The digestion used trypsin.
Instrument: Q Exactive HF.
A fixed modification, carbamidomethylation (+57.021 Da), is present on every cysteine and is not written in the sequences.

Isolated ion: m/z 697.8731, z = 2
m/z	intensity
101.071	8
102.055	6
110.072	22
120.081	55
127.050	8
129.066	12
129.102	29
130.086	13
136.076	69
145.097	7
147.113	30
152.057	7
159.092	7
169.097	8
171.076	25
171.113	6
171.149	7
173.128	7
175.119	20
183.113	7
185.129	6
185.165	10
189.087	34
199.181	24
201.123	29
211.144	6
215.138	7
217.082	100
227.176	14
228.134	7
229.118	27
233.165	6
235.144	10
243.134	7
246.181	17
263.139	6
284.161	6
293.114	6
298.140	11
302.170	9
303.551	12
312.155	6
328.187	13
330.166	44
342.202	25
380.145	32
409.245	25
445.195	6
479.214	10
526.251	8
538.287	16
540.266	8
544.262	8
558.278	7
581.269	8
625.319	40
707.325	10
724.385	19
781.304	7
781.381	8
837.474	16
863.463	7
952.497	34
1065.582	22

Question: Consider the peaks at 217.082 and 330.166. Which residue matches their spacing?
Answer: Gap: 113.084 | Match: leucine or isoleucine (L/I) | Residue mass: 113.084

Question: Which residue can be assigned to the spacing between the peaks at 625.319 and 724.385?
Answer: The residue mass of valine (V) is 99.068, which matches the gap of 99.066.

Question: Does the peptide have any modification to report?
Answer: No, none.

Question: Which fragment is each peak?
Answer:
102.06: imm E
129.10: y1-H2O
130.09: y1-NH3
136.08: imm Y
147.11: y1
189.09: a2
199.18: internal IL-CO
201.12: internal DI-CO
217.08: b2
227.18: internal IL
229.12: internal DI
235.14: internal YV-CO
246.18: y2
263.14: internal YV
293.11: internal EY
302.17: a3
312.16: b3-H2O
328.19: internal DLV
330.17: b3
342.20: internal DIL
380.15: internal SEY
409.25: y3
479.21: internal VSEY
538.29: y4
540.27: b5-H2O
558.28: b5
625.32: y5
724.39: y6
837.47: y7
952.50: y8
1065.58: y9

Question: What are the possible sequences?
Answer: TDILDLVSEYVK [firm, 99%]

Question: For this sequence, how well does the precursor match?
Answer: Referenced to the computed m/z of 697.8743, the error is -1.7 ppm.

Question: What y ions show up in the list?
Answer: y1, y2, y3, y4, y5, y6, y7, y8 and y9.